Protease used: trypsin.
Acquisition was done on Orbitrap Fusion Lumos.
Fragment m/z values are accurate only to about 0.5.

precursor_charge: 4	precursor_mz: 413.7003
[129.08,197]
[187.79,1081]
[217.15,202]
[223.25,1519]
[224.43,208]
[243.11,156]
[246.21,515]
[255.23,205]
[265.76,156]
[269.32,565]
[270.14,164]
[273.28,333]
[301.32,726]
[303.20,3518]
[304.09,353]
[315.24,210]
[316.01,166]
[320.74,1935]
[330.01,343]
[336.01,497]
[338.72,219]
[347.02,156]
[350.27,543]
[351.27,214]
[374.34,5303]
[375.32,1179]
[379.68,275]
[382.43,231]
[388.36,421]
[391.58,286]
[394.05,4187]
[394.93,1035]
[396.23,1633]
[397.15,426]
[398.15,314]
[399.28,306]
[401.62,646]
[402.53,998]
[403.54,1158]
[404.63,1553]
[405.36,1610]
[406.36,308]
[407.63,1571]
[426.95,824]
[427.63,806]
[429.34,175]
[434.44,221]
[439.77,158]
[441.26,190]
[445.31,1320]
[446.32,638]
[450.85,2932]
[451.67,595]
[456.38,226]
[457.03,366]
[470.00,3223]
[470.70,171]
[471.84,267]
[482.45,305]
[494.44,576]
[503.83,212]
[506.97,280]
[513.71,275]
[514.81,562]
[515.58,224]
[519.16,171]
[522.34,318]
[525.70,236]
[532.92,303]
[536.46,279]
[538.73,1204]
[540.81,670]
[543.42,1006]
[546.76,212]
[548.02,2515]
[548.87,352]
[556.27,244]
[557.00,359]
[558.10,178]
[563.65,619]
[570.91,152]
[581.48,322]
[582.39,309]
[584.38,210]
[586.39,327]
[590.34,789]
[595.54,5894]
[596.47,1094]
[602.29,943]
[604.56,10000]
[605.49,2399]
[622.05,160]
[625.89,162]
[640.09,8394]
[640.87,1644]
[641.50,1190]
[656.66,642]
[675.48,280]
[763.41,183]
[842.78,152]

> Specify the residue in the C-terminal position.
Arginine (R).

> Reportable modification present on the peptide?
No, nothing to report.

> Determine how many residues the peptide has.
The peptide has 17 residues.

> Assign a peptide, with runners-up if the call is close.
DETGHGSHVSSIAAGAR
Estimated probability: 98%
Competing matches: n/a

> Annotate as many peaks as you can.
187.79 → y4++
217.15 → a2
223.25 → y5++
246.21 → y2
303.20 → y3
374.34 → y4
375.32 → y4 13C
403.54 → b12+++
445.31 → y5
450.85 → b14+++
470.00 → b15+++ or y15+++
538.73 → b11-H2O++
548.02 → b11++ or y12-H2O++
595.54 → b12-H2O++
604.56 → b12++
640.09 → b13++

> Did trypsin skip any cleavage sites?
Missed cleavages: none.